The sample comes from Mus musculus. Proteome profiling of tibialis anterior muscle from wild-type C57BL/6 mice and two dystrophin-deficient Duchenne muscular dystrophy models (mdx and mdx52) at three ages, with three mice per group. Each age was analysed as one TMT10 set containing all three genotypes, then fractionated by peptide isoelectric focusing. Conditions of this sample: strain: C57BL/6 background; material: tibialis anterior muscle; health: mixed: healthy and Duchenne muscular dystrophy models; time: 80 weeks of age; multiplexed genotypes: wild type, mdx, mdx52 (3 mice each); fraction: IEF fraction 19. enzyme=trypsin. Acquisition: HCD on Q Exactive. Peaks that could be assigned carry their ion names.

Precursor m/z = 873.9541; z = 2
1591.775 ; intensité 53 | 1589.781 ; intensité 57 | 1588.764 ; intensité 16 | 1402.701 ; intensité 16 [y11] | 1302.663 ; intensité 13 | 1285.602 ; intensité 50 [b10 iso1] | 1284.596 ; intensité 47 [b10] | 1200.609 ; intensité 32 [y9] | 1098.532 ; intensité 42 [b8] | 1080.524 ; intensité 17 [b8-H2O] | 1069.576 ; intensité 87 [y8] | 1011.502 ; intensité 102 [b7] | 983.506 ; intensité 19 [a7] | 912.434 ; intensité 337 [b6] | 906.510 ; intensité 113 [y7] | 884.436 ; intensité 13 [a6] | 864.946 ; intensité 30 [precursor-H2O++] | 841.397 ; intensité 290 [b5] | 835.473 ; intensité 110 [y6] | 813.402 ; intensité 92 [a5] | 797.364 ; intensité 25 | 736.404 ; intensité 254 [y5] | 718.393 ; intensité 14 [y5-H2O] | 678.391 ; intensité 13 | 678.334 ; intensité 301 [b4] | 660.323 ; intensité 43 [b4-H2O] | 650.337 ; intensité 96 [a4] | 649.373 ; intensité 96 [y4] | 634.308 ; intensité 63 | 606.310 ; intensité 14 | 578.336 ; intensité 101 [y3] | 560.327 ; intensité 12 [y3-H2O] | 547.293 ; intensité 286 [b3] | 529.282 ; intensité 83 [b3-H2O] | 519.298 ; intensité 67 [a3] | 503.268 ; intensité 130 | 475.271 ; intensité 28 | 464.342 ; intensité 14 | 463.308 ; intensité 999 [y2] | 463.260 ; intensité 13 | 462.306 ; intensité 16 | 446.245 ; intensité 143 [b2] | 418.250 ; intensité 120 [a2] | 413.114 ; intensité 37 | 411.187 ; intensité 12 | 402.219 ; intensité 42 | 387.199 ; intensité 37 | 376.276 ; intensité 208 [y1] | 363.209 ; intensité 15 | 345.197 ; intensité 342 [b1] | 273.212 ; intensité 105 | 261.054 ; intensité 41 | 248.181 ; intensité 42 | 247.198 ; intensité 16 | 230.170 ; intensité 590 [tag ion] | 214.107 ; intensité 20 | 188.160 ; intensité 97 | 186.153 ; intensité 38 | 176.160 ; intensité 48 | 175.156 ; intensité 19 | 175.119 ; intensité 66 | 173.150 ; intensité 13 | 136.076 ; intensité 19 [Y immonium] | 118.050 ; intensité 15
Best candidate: (+229.16)-DTTMYAVSADSK(+229.16)
Conf.: almost certain, 99%
Competing matches: nothing close
Mods: a TMT 6/10/11-plex tag on the N-terminus and a TMT 6/10/11-plex tag on K12
Molecular formula: C69[13C]8H125N15[15N]2O26S
Calculated mass: 1745.8911 Da
Precursor mass error: +1.4 ppm
Explained intensity: 82%
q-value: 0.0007
Protein match: Mitochondrial-processing peptidase subunit alpha (Pmpca, Q9DC61)
Residues: 146-157
Order not fixed by the main ion series: none